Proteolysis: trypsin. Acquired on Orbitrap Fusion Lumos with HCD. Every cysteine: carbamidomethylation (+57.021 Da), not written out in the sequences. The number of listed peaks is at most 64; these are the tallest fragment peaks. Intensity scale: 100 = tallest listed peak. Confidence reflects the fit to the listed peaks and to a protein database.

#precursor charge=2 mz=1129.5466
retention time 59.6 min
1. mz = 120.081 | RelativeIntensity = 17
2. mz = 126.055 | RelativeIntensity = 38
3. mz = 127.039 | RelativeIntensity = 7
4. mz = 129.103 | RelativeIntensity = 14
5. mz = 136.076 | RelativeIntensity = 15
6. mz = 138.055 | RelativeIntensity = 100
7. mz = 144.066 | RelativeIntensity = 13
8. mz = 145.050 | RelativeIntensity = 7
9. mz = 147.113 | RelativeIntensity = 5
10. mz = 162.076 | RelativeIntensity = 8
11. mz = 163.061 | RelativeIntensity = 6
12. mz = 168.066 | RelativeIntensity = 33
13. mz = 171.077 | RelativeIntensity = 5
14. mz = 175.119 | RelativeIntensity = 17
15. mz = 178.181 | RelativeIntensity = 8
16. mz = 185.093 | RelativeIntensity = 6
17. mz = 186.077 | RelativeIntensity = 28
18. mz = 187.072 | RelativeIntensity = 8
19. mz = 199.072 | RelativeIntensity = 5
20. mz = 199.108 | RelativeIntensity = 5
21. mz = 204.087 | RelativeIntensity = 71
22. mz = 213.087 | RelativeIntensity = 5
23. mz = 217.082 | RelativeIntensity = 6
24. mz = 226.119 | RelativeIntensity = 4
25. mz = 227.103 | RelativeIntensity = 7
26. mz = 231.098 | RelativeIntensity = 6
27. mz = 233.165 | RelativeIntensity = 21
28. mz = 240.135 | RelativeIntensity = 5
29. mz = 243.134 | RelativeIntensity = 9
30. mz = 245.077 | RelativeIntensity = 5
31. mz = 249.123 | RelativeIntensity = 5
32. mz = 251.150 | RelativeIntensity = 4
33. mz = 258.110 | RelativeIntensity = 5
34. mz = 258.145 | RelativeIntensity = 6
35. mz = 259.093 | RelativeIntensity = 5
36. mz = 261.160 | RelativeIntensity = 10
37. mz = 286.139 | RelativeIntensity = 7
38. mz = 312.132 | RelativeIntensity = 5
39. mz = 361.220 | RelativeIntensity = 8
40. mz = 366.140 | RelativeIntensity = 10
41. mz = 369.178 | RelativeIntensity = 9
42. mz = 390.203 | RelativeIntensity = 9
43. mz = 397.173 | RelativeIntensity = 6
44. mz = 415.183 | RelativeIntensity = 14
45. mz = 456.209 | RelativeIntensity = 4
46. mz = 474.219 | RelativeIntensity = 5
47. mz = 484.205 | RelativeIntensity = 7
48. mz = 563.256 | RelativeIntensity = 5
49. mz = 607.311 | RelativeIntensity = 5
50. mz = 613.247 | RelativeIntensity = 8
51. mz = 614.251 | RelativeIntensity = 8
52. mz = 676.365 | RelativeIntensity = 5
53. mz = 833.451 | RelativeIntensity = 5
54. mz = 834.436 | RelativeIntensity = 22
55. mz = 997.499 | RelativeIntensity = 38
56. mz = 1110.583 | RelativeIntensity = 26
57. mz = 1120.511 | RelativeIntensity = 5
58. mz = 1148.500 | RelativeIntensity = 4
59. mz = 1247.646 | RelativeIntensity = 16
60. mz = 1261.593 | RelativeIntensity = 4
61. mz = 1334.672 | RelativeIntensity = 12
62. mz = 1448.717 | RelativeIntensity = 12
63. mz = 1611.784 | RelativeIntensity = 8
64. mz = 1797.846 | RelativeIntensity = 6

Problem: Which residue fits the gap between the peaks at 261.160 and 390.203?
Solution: Delta = 129.043; match: glutamate (E) (residue mass 129.043).

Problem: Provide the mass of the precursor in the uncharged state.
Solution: 2257.079 Da, i.e. (m/z − 1.00728) × 2.

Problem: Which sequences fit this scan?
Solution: FIEAGQ[Deamidated]YNSHLYGTSVQ[Deamidated]SVR [fairly confident, 95%]

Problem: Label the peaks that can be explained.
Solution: 120.081 -> Imm-F, 136.076 -> Imm-Y, 175.119 -> y1, 233.165 -> a2, 258.110 -> int EAG, 261.160 -> b2, 361.220 -> y3, 390.203 -> b3, 676.365 -> y6, 834.436 -> y8, 997.499 -> y9, 1110.583 -> y10, 1120.511 -> a10, 1148.500 -> b10, 1247.646 -> y11, 1261.593 -> b11, 1334.672 -> y12, 1448.717 -> y13, 1611.784 -> y14, 1797.846 -> y16

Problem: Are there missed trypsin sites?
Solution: Zero.

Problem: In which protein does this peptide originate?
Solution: Disks large homolog 4 (DLG4, P78352, Homo sapiens), residues 598 to 617 (other genes whose proteins hold it: 2).

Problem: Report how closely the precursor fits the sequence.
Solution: From the calculated m/z, 1129.5398, an error of +6.0 ppm follows.

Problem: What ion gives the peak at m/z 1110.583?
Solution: m/z 1110.583 is identified as y10, representing the last 10 residues (LYGTSVQSVR), charge 1+.